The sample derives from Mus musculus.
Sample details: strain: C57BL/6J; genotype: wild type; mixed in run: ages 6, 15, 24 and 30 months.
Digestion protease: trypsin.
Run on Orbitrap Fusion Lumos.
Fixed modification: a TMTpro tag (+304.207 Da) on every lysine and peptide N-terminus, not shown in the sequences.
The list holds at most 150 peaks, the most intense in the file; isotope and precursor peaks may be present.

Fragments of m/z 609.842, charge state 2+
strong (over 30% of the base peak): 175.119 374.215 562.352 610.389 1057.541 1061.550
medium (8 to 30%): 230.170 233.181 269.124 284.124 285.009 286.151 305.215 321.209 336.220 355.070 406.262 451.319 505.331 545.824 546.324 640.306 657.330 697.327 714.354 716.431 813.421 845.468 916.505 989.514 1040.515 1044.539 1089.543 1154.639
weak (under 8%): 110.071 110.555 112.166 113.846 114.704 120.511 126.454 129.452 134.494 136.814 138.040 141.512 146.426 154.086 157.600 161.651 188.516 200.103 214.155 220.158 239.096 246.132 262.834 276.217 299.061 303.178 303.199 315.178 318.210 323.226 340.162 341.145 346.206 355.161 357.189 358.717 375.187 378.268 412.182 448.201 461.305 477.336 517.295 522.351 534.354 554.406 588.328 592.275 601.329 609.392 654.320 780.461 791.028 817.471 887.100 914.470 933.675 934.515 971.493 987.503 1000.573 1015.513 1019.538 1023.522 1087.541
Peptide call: TVGPGEAQR
Estimated confidence: 0.99
Could also be: n/a
Molecular formula: C45[13C]7H88N14[15N]2O17
Calculated monoisotopic mass: 1217.6689 Da
Protein match: Succinate dehydrogenase assembly factor 3, mitochondrial (Sdhaf3, Q8BQU3)
Protein positions: 44-52
Order not shown by the fragments: P4-G5
Annotation: 175.119: y1+; 303.178: y2+; 374.215: y3+; 657.330: y6+; 714.354: y7+; 813.421: y8+; 406.262: b1+; 505.331: b2+; 562.352: b3+; 716.431: b5+; 845.468: b6+; 916.505: b7+; 286.151: y2-NH3+; 357.189: y3-NH3+; 640.306: y6-NH3+; 697.327: y7-NH3+; 378.268: a1+; 477.336: a2+; 534.354: a3+; 817.471: a6+; 601.329: precursor-NH3++; 284.124: int. PGE; 341.145: int. GPGE; 355.161: int. PGEA; 305.215: tag ion